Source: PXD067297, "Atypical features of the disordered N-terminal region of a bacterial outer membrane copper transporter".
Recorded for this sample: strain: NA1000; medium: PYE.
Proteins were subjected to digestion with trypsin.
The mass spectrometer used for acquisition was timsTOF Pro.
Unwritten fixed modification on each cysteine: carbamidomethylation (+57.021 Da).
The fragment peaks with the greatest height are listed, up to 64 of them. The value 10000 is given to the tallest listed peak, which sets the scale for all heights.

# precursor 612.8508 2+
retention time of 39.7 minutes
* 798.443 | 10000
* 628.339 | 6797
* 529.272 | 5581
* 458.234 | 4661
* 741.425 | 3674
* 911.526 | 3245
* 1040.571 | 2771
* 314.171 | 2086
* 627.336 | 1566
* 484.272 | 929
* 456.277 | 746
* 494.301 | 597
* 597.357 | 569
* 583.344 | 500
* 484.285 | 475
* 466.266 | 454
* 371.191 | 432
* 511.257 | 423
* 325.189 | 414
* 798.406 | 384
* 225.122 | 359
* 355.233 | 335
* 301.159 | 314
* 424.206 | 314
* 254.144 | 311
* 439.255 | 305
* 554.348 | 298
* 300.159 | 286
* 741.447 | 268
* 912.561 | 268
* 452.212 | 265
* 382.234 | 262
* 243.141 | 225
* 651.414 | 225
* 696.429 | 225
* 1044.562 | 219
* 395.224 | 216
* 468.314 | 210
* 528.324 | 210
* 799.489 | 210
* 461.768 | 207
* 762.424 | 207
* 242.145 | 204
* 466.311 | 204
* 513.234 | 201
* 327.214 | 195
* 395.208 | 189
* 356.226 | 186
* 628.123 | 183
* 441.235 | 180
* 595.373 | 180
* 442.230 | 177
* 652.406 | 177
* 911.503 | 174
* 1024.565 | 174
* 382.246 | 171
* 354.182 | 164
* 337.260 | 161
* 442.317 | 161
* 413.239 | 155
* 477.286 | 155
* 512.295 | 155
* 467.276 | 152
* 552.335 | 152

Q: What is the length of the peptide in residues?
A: Its length is 12 residues.

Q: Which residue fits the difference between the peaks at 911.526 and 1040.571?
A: A difference of 129.045 is observed; it matches glutamate (E), residue mass 129.043.

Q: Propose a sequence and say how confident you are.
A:
#1 ALELGLVAPGER (confidence 99%)

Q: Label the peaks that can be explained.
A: [(458.234, "y4"), (529.272, "y5"), (628.339, "y6"), (741.425, "y7"), (798.443, "y8"), (911.526, "y9"), (1040.571, "y10"), (314.171, "b3"), (484.272, "b5"), (597.357, "b6"), (696.429, "b7"), (511.257, "y5-18"), (466.266, "b5-18"), (456.277, "a5"), (325.189, "internal-VAPG"), (413.239, "internal-LELG")]

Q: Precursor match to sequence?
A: That is an error of -0.3 ppm, since the calculated m/z is 612.8510.

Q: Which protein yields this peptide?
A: Pyruvate kinase (CCNA_02130, A0A0H3C915), residues 435 to 446.

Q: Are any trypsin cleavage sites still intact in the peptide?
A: Zero.